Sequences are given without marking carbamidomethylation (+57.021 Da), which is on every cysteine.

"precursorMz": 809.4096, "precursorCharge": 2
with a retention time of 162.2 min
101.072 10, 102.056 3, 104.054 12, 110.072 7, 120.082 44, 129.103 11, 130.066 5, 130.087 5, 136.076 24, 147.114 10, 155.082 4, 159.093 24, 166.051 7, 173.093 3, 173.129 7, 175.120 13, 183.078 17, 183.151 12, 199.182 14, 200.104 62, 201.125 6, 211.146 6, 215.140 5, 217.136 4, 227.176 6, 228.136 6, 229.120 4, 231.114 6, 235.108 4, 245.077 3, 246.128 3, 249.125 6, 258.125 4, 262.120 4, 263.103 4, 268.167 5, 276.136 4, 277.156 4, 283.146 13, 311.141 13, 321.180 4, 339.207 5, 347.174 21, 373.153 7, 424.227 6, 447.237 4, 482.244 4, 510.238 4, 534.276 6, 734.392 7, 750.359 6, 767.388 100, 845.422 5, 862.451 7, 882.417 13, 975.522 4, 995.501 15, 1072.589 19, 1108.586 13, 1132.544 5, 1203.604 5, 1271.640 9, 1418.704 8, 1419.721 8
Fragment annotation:
immonium Q: 101.072
immonium F: 120.082
immonium Y: 136.076
y1: 175.120
b2-NH3: 183.078
LL-CO internal: 199.182
b2: 200.104
LD-CO internal: 201.125
LL internal: 227.176
LD internal: 229.120
FS internal: 235.108
NF internal: 262.120
QF internal: 276.136
YL internal: 277.156
FY-CO internal: 283.146
FY internal: 311.141
b3: 347.174
FYL internal: 424.227
a4: 482.244
b4: 510.238
y6-NH3: 750.359
y6: 767.388
y7: 882.417
y8: 995.501
y9: 1108.586
y10: 1271.640
Peptide candidates:
#1 AQFYLLDPFSNFR, probability 0.99
PTMs: none | Monoisotopic mass: 1616.7987 Da | Error: +3.7 ppm | Explained intensity: 63% | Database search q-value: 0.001 | Protein: Ssh1p (SSH1, A0A1D8PDL0) | Position in protein: 57-69 | Taxon: Candida albicans | Precursor neutral mass: 1616.805 Da

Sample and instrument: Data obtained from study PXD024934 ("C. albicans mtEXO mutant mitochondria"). The analysed material came from Candida albicans. Experimental condition: material: isolated mitochondria; extract: FASP trypsin digest. Proteolysis was carried out with trypsin. Acquisition: HCD on LTQ Orbitrap Elite.